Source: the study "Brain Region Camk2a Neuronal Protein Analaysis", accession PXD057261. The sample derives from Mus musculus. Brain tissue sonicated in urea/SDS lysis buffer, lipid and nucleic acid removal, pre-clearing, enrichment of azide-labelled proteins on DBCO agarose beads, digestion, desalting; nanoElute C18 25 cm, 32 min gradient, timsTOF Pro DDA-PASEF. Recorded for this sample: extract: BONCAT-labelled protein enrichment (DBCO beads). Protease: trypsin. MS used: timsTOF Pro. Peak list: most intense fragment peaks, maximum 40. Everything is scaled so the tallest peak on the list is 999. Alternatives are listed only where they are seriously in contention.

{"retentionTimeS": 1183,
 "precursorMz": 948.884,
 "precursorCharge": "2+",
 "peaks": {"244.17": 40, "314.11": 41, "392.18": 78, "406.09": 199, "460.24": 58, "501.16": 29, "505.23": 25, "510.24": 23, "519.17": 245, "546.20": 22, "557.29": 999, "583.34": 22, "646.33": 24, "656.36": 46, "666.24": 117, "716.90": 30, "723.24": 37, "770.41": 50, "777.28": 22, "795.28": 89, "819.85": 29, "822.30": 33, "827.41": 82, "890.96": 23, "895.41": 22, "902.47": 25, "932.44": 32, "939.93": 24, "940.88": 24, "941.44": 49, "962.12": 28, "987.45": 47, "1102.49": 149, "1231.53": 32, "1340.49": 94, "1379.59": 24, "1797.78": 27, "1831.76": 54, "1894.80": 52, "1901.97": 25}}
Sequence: [Formyl]-DDM[Oxidation]IFEDC[Carbamidomethyl]GNVPSEPK
Chance of being right: 90%
Mods: formylation on the N-terminus, oxidation on M3 and carbamidomethylation on C8; Theoretical neutral mass: 1895.7553 Da; Share of listed intensity explained: 77%; Cleavages seen: 12 of 15; Protein's organism: Mus musculus; Stretches of unproven order: D1-D2, S13-E14, P15-K16
Peak annotations: [(244.17, "y2"), (406.09, "b3"), (460.24, "y4"), (501.16, "b4-H2O"), (505.23, "int(IFED)"), (519.17, "b4"), (557.29, "y5"), (656.36, "y6"), (666.24, "b5"), (770.41, "y7"), (777.28, "b6-H2O"), (795.28, "b6"), (819.85, "y14²⁺"), (827.41, "y8"), (987.45, "y9"), (1102.49, "y10"), (1231.53, "y11"), (1340.49, "b11")]